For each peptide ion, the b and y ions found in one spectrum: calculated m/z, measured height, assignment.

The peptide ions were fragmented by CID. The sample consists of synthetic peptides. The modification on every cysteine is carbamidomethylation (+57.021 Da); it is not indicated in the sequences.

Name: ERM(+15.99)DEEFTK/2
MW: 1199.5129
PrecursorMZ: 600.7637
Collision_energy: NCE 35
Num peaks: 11
248.1605 24 y2
395.2289 29 y3
524.2715 35 y4
527.7109 12 b8^2+
536.2424 100 y8^2+
548.2133 29 b4
653.3141 41 y5
677.2559 24 b5
806.2985 35 b6
953.3669 41 b7
1054.4146 18 b8

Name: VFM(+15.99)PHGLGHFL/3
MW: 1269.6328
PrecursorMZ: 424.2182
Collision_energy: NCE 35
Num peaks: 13
247.1441 9 b2
279.1703 4 y2
314.6492 2 b5^2+
390.7112 14 y7^2+
394.1795 2 b3
439.2376 8 y8^2+
496.7422 8 b9^2+
512.7553 47 y9^2+
570.2764 5 b10^2+
586.3348 100 y5
643.3562 3 y6
780.4152 2 y7
877.4679 3 y8

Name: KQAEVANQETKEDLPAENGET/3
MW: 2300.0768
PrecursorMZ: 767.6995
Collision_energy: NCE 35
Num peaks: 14
550.2725 3 b10^2+
556.3090 2 b5
614.3200 2 b11^2+
627.3461 2 b6
678.8413 3 b12^2+
717.3050 5 y7
736.3548 14 b13^2+
741.3890 2 b7
792.8969 100 b14^2+
841.4232 3 b15^2+
876.9418 15 b16^2+
941.4631 28 b17^2+
998.4902 14 b9
1099.5378 2 b10

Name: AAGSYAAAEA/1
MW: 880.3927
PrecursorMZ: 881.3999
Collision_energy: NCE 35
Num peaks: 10
432.2089 7 y5
450.1983 3 b5
521.2354 9 b6
592.2725 23 b7
595.2722 3 y6
663.3097 37 b8
682.3043 2 y7
739.3257 3 y8
792.3522 100 b9
810.3629 1 y9

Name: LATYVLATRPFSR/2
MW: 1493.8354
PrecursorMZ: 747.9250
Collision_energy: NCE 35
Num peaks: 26
262.1510 4 y2
286.1761 13 b3
382.2141 3 y6^2+
409.2194 7 y3
449.2395 9 b4
474.2747 11 y8^2+
506.2722 100 y4
523.8089 9 y9^2+
548.3079 14 b5
605.3406 16 y10^2+
617.3531 4 b11^2+
655.8644 36 y11^2+
660.8691 7 b12^2+
661.3920 9 b6
662.3733 10 y5
691.3830 24 y12^2+
732.4291 10 b7
763.4210 10 y6
833.4767 7 b8
834.4581 24 y7
947.5421 29 y8
989.5778 63 b9
1046.6106 10 y9
1209.6738 3 y10
1233.6990 9 b11
1320.7311 31 b12

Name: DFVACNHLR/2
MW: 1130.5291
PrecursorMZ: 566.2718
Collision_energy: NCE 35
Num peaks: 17
175.1190 6 y1
263.1026 36 b2
288.2030 9 y2
350.1714 5 y5^2+
362.1711 21 b3
385.6899 31 y6^2+
425.2619 10 y3
433.2082 7 b4
435.2242 63 y7^2+
508.7584 46 y8^2+
539.3049 21 y4
593.2388 2 b5
699.3355 50 y5
770.3726 100 y6
844.3406 8 b7
869.4410 22 y7
957.4247 11 b8

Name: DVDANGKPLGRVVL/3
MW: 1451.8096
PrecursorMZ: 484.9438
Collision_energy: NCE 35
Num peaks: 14
215.1026 11 b2
330.1296 3 b3
377.2527 7 y7^2+
401.1667 3 b4
441.3002 3 y8^2+
469.8109 5 y9^2+
526.8324 11 y10^2+
543.3613 3 y5
562.2964 14 b11^2+
611.8306 2 b12^2+
619.8644 100 y12^2+
661.3647 6 b13^2+
700.3260 2 b7
753.4981 2 y7